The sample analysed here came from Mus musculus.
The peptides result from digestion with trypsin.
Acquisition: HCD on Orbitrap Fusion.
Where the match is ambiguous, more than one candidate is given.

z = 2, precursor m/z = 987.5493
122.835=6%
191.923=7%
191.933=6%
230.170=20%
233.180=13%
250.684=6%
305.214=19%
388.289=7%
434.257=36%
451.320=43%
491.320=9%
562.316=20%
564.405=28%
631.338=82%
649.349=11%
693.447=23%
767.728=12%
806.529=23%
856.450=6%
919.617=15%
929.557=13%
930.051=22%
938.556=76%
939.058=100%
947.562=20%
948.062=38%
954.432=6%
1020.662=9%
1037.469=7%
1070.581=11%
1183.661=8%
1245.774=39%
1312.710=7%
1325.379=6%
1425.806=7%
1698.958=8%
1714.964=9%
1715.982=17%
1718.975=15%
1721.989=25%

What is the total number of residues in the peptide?
A total of 11 residues.

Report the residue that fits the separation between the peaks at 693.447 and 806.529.
Gap: 113.082 | Match: leucine or isoleucine (L/I) | Residue mass: 113.084

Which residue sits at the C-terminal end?
K (lysine).

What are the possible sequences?
[+304.2071]-EQS[+79.9663]PQTLLELK[+304.2071]
Confidence in the match: 0.99
Other candidates: none

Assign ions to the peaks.
939.06: p-H3PO4^2+ 13C; 631.34: b3-H3PO4; 938.56: p-H3PO4^2+; 451.32: y1; 1245.77: y8; 434.26: b1; 564.41: y2; 693.45: y3; 806.53: y4; 562.32: b2; 305.21: whole tag; 919.62: y5; 1070.58: b7-H3PO4; 1020.66: y6; 1183.66: b8-H3PO4; 1312.71: b9-H3PO4; 1037.47: b6-H2O; 856.45: b5-H3PO4; 954.43: b5

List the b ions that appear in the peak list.
b1, b2 and b5.

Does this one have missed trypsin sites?
There are none.